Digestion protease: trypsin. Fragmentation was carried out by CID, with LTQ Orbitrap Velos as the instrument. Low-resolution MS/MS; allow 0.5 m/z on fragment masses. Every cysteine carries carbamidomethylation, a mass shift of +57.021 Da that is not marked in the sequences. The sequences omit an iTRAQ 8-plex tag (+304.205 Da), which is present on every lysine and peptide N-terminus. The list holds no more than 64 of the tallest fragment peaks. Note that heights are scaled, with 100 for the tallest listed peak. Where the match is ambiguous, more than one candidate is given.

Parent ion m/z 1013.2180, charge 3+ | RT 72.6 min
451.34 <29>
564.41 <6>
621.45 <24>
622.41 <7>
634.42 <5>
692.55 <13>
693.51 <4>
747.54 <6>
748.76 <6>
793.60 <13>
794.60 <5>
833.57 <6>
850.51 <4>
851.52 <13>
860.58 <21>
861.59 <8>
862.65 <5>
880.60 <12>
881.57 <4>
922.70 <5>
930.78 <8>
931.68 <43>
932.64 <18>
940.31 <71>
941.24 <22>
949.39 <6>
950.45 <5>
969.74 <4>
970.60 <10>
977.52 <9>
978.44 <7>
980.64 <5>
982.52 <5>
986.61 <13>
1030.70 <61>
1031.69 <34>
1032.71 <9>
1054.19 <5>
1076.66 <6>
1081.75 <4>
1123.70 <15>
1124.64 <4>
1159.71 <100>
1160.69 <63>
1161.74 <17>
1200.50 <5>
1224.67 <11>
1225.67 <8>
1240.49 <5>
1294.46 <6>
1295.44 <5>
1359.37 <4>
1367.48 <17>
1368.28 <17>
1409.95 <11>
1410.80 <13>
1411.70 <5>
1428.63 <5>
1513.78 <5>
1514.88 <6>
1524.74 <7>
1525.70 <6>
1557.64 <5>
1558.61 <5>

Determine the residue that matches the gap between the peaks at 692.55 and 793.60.
Observed difference: 101.05. Matching residue: threonine (T). Residue mass: 101.05.

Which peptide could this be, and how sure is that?
TLDLLAVEPGTVNGETENSTAGLK
Estimated probability: 99%

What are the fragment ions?
451.34 y1 +K | 564.41 y2 +L | 621.45 y3 +G | 692.55 y4 +A | 793.60 y5 +T | 880.60 y6 +S | 1123.70 y8 +EN | 1224.67 y9 +T | 1410.80 y11 +GE | 1524.74 y12 +N | 940.31 y16²⁺ | 1054.19 y18²⁺ +VE | 634.42 b3 +TLD | 747.54 b4 +L | 860.58 b5 +L | 931.68 b6 +A | 1030.70 b7 +V | 1159.71 b8 +E | 1294.46 b23²⁺ | 977.52 y7-NH3 | 622.41 y3 M+1 | 693.51 y4 M+1 | 794.60 y5 M+1 | 861.59 b5 M+1 | 881.57 y6 M+1 | 932.64 b6 M+1 | 1031.69 b7 M+1 | 1124.64 y8 M+1 | 1160.69 b8 M+1 | 1225.67 y9 M+1 | 1411.70 y11 M+1 | 1525.70 y12 M+1

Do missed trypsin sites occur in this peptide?
There are none.

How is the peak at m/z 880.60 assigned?
Assignment for m/z 880.60: y6, i.e. the last 6 residues (STAGLK), charge 1+.

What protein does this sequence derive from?
Integrator complex subunit 8 (Ints8, A0A0G2K0V1, Rattus norvegicus), residues 298 to 321 (shared; other genes: 1).

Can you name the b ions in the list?
b3, b4, b5, b6, b7, b8 and b23.